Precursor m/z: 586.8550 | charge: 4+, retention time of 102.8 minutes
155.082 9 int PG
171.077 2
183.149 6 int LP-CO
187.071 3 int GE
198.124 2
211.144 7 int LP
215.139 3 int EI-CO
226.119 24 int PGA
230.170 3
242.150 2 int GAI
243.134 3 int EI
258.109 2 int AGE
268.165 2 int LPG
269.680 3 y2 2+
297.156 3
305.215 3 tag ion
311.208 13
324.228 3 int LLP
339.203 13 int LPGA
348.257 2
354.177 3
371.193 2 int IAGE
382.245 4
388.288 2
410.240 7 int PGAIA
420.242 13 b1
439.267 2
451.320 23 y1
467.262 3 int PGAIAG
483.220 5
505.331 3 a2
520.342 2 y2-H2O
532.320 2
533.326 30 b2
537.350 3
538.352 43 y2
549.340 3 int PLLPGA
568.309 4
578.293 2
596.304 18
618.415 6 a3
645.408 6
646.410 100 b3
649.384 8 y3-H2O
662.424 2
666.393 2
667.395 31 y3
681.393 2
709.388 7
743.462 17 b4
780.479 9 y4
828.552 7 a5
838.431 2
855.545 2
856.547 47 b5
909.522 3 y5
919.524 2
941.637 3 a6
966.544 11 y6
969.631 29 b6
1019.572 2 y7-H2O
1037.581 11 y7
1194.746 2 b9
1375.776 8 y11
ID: (tmtpro)-DLLPLLPGAIAGEIESK(tmtpro) 99%
Calculated monoisotopic mass: 2343.3910 Da
Precursor mass error: -0.1 ppm
Cleavages seen: 14 of 16
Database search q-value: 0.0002
Source protein: Integrin beta (Itgb8, A0ABK0L719)
Species: Rattus norvegicus
Neutral mass: 2343.391 Da
Order not fixed by the main ion series: P7-A9

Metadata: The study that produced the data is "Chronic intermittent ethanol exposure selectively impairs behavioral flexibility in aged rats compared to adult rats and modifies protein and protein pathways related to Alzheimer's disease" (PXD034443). Material from Rattus norvegicus was analysed. The protease here was trypsin. Tandem mass spectra were obtained on Q Exactive HF.